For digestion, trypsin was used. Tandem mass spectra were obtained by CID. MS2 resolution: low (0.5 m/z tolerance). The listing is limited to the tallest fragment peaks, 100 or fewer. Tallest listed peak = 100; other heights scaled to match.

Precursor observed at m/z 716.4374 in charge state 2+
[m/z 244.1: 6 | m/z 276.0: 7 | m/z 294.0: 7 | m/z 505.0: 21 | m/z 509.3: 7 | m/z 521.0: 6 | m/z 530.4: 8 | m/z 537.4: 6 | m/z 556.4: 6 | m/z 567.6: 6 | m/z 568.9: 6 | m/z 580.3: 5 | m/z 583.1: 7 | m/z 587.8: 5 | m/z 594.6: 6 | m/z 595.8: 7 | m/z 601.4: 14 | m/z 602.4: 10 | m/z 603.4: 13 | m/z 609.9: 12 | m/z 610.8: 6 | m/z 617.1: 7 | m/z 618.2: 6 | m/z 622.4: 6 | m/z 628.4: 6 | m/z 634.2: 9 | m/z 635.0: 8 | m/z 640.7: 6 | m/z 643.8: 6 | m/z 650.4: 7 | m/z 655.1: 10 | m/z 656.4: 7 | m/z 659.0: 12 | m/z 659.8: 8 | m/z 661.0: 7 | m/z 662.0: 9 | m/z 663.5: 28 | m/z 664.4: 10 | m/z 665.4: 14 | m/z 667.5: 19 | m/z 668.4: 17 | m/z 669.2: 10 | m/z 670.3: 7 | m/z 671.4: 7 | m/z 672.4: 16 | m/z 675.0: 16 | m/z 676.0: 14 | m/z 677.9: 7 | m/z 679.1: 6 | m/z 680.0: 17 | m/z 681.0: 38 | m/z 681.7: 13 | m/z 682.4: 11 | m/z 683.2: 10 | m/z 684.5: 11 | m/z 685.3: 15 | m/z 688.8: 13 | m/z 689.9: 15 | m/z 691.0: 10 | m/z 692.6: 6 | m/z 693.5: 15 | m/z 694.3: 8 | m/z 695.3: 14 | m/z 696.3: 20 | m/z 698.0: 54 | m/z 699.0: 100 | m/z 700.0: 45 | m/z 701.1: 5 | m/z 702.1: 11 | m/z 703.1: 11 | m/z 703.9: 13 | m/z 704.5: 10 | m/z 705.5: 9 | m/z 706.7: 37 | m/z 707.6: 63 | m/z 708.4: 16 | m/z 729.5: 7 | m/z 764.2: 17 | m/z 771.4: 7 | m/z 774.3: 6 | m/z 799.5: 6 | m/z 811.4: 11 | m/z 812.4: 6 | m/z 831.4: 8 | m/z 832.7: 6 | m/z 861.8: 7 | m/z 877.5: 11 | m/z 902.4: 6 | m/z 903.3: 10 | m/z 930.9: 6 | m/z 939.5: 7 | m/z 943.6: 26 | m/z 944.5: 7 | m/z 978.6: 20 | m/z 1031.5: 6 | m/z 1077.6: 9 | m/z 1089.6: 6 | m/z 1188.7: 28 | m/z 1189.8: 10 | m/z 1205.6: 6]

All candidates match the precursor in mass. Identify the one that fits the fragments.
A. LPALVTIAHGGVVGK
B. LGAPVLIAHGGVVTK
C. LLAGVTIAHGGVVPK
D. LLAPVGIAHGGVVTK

Candidate C. Matching b and y ions: 4 for A, 4 for B, 16 for C and 6 for D.

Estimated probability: 99%
Fragment matches:
- y2, 244.1
- b6-H2O, 537.4
- y6, 556.4
- y13²⁺, 603.4
- b7-H2O, 650.4
- y7, 693.5
- y7 isotope, 694.3
- precursor-H2O²⁺, 707.6
- y9, 877.5
- y10, 978.6
- y11, 1077.6
- b12, 1089.6
- b13, 1188.7
- b13 isotope, 1189.8